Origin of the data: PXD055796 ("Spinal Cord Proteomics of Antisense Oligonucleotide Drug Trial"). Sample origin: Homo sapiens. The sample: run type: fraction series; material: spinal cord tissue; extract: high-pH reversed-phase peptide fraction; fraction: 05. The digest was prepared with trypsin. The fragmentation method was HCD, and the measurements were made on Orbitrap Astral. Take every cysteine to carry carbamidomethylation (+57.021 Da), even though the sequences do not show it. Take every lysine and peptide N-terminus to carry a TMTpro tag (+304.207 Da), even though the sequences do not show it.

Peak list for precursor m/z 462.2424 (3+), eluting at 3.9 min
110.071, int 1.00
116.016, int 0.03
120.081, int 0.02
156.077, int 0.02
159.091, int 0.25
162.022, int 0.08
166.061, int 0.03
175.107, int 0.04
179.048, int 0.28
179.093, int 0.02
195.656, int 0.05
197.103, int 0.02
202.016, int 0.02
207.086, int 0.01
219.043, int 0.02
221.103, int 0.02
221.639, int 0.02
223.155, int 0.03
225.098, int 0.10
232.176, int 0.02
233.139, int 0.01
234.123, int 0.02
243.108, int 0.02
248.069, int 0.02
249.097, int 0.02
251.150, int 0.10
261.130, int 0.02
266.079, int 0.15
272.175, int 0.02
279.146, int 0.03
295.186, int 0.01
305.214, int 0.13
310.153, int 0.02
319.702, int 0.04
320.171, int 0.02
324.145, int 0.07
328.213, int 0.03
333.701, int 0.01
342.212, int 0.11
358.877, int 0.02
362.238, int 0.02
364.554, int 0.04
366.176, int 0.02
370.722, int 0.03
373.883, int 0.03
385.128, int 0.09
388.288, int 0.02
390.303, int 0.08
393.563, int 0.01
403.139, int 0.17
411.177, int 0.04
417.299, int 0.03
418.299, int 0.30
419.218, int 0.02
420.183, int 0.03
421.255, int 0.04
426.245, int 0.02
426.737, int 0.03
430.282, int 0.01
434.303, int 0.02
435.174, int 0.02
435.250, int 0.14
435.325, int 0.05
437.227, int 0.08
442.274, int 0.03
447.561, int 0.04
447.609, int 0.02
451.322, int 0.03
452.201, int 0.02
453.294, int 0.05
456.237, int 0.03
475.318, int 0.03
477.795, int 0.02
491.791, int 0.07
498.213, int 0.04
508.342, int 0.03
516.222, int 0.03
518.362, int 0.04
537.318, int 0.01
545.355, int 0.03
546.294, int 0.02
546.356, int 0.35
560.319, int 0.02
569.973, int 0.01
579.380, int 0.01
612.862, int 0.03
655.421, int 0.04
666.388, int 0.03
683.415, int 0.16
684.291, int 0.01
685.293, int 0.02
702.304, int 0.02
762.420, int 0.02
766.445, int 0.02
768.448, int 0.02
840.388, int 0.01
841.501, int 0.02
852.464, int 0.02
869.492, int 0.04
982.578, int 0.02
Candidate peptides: {"LQHWIHSC": 0.99}
Mods: only the fixed ones; Monoisotopic mass: 1383.7042 Da; Intensity explained: 74%; Protein match: 1-phosphatidylinositol 4,5-bisphosphate phosphodiesterase delta-1 (PLCD1, P51178); Position in protein: 141-148; Protein's organism: Homo sapiens; Precursor neutral mass: 1383.705 Da
Explained peaks: {"110.071": "imm H", "159.091": "imm W", "179.048": "y1", "197.103": "internal-HS-CO", "207.086": "internal-HS-H2O", "223.155": "internal-IH-CO", "225.098": "internal-HS", "248.069": "y2-H2O", "251.150": "internal-IH", "266.079": "y2", "305.214": "cleaved tag", "324.145": "internal-HW", "333.701": "b3-NH3++", "342.212": "b3++", "385.128": "y3-H2O", "390.303": "a1", "403.139": "y3", "411.177": "y6-H2O++", "418.299": "b1", "420.183": "y6++", "426.245": "b4-H2O++", "426.737": "b4-NH3++", "435.250": "b4++", "437.227": "internal-HWI", "452.201": "internal-QHW", "456.237": "precursor-H2O+++", "491.791": "b5++", "498.213": "y4-H2O", "516.222": "y4", "518.362": "a2", "546.356": "b2", "560.319": "b6++", "655.421": "a3", "666.388": "b3-NH3", "683.415": "b3", "684.291": "y5-H2O", "702.304": "y5", "841.501": "a4", "852.464": "b4-NH3", "869.492": "b4", "982.578": "b5"}